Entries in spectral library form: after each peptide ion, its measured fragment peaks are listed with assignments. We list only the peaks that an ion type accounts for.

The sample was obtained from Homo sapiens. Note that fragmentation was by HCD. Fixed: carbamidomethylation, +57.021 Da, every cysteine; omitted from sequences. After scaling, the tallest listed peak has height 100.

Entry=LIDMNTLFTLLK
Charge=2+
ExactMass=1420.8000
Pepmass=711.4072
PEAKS
(129.10,4%) y1-H2O
(130.09,3%) y1-NH3
(147.11,3%) y1
(199.18,100%) a2
(227.18,21%) b2
(229.12,3%) ID internal
(247.08,4%) DM internal
(342.20,28%) b3
(474.33,11%) y4
(621.40,11%) y5
(734.47,5%) y6
(835.52,5%) y7
(949.57,19%) y8
(1080.61,6%) y9
(1178.60,3%) y10-NH3
(1195.64,50%) y10
Assignment confidence: secure

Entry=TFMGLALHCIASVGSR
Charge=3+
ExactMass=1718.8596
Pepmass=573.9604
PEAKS
(120.08,16%) imm. F
(175.12,5%) y1
(221.13,100%) a2
(242.15,4%) GLA internal
(249.12,18%) b2
(298.10,4%) HC internal
(302.15,7%) MGL internal
(319.17,5%) y3
(493.75,22%) y9^2+
(505.27,4%) y5
(550.30,6%) y10^2+
(576.31,14%) y6
(670.85,28%) y13^2+
(689.39,7%) y7
(736.38,54%) y14^2+
(849.43,38%) y8
(986.48,24%) y9
Assignment confidence: secure

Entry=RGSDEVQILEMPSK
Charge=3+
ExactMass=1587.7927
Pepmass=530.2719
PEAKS
(129.10,5%) y1-H2O
(130.09,3%) y1-NH3
(147.11,7%) y1
(157.10,2%) y3-H2O^2+
(167.08,1%) PS-H2O internal
(185.09,4%) PS internal
(199.18,6%) IL-CO internal
(201.12,1%) EV-CO internal
(215.14,17%) LE-CO internal
(216.13,4%) y2-H2O
(227.18,4%) IL internal
(228.13,3%) VQ internal
(229.12,2%) EV internal
(234.14,9%) y2
(243.13,7%) LE internal
(301.16,1%) b3
(313.19,7%) y3-H2O
(316.13,1%) MPS internal
(322.65,3%) b6^2+
(331.20,54%) y3
(338.21,2%) ILE-H2O internal
(352.68,1%) y6^2+
(356.22,3%) ILE internal
(386.68,1%) b7^2+
(399.16,4%) b4-NH3
(416.19,37%) b4
(443.23,1%) b8^2+
(444.23,4%) y4-H2O
(462.24,23%) y4
(464.25,7%) y8-H2O^2+
(517.24,11%) a5
(527.22,2%) b5-H2O
(528.20,1%) b5-NH3
(545.23,100%) b5
(573.27,8%) y5-H2O
(591.28,17%) y5
(616.31,11%) a6
(626.29,2%) b6-H2O
(644.30,32%) b6
(704.37,26%) y6
(744.36,6%) a7
(754.35,1%) b7-H2O
(755.33,1%) b7-NH3
(772.36,35%) b7
(817.45,15%) y7
(857.45,4%) a8
(885.45,8%) b8
(928.48,4%) y8-NH3
(945.52,2%) y8
Assignment confidence: secure

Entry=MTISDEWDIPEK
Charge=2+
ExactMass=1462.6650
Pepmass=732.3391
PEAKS
(102.06,4%) imm. E
(104.05,20%) imm. M
(129.10,7%) y1-H2O
(130.09,5%) y1-NH3
(147.11,13%) y1
(159.09,3%) imm. W
(173.13,14%) IS-CO internal
(183.11,2%) IS-H2O internal
(187.14,15%) TI-CO internal
(197.13,2%) TI-H2O internal
(199.11,3%) PE-CO internal
(201.12,13%) IS internal
(203.07,2%) SD internal
(205.10,29%) a2
(215.08,31%) b2-H2O
(215.14,6%) TI internal
(217.08,7%) DE-CO internal
(227.10,11%) PE internal
(229.12,4%) DI internal
(233.10,35%) b2
(245.08,7%) DE internal
(258.14,4%) y2-H2O
(276.16,5%) y2
(298.14,7%) ISD-H2O internal
(302.11,3%) WD internal
(302.17,2%) TIS internal
(316.15,4%) ISD internal
(328.17,15%) b3-H2O
(332.11,5%) SDE internal
(346.18,2%) b3
(355.20,5%) y3-H2O
(373.21,100%) y3
(415.20,3%) b4-H2O
(417.20,2%) TISD internal
(445.19,3%) ISDE internal
(486.29,17%) y4
(518.19,2%) SDEW internal
(601.32,7%) y5
(659.27,3%) b6-H2O
(677.28,2%) b6
(787.40,10%) y6
(916.44,8%) y7
(978.38,2%) b8
(1031.47,12%) y8
(1100.50,3%) y9-H2O
(1118.50,40%) y9
(1231.58,17%) y10
(1332.63,7%) y11
Assignment confidence: secure

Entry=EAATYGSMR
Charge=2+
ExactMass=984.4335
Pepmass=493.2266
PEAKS
(136.08,22%) imm. Y
(173.09,28%) a2
(175.12,17%) y1
(183.08,9%) b2-H2O
(201.09,9%) b2
(306.16,6%) y2
(355.16,23%) b4-H2O
(393.20,7%) y3
(450.22,100%) y4
(613.28,79%) y5
(714.33,29%) y6
(785.36,39%) y7
Assignment confidence: secure

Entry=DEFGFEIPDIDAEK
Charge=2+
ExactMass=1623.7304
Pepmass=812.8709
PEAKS
(120.08,32%) imm. F
(129.10,3%) y1-H2O
(147.11,5%) y1
(177.10,3%) FG-CO internal
(205.10,8%) FG internal
(213.09,4%) PD internal
(217.08,15%) a2
(243.13,3%) EI internal
(245.08,35%) b2
(249.12,1%) EF-CO internal
(259.11,1%) EF-H2O internal
(277.12,8%) EF internal
(326.17,3%) IPD internal
(334.14,7%) EFG internal
(344.14,3%) DID internal
(347.19,8%) y3
(352.17,3%) FGF internal
(374.13,2%) b3-H2O
(392.14,7%) b3
(431.15,1%) b4-H2O
(441.20,10%) PDID internal
(447.23,3%) GFEI internal
(449.17,14%) b4
(462.22,10%) y4
(481.21,8%) EFGF internal
(512.23,5%) PDIDA internal
(568.24,3%) a5
(575.30,13%) y5
(578.22,2%) b5-H2O
(596.24,5%) b5
(641.28,8%) PDIDAE internal
(690.33,4%) y6
(707.27,3%) b6-H2O
(725.28,5%) b6
(769.37,4%) y7-H2O
(787.38,100%) y7
(900.47,27%) y8
(1011.50,7%) y9-H2O
(1029.51,23%) y9
(1176.58,10%) y10
(1233.60,20%) y11
(1380.66,3%) y12
Assignment confidence: secure